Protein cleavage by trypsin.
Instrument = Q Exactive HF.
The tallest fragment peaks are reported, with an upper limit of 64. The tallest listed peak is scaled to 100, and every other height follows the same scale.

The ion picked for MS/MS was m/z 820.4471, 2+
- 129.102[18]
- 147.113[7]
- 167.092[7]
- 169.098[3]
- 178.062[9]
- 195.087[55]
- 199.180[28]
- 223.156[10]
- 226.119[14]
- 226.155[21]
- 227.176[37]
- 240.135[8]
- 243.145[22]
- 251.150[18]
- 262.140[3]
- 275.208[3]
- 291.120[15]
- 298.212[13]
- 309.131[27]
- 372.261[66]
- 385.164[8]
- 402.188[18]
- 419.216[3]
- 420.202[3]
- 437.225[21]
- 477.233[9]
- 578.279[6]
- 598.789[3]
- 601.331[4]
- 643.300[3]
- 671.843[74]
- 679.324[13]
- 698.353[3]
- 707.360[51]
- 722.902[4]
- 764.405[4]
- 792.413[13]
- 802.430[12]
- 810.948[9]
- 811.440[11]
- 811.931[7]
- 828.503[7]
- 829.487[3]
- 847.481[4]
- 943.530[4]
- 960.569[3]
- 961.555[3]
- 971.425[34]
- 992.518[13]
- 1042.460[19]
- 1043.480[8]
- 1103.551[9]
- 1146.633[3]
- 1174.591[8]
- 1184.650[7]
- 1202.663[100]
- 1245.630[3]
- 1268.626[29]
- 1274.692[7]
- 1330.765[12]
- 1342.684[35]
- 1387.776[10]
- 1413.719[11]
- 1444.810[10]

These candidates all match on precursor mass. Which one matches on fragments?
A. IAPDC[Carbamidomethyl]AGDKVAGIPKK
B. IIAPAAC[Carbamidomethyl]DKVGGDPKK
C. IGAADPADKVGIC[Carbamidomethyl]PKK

Choice B (IIAPAAC[Carbamidomethyl]DKVGGDPKK). The number of matched b and y ions is 5 for A, 16 for B and 4 for C.

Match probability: 99%
Peak assignments:
ion	m/z
y1-H2O	129.102
y1	147.113
int(AP)	169.098
a2	199.180
int(PK)	226.155
b2	227.176
int(APA)	240.135
y2	275.208
b3	298.212
y3	372.261
y6	601.331
y13++	671.843
y14-H2O++	698.353
y14++	707.360
precursor-H2O++	811.440
precursor-NH3++	811.931
y8	828.503
y9	943.530
y10	1103.551
y11	1174.591
y12	1245.630
b13	1268.626
y13	1342.684
y14	1413.719
Probably co-isolated: GHNKPITVLTTSQDK/2 at m/z 819.95, with b2 195.087, y2 262.140, b3 309.131, b4 437.225, y4 477.233, y5 578.279, y6 679.324, y7 792.413, b8 847.481, b9 960.569, y11 1202.663, y12 1330.765, y13 1444.810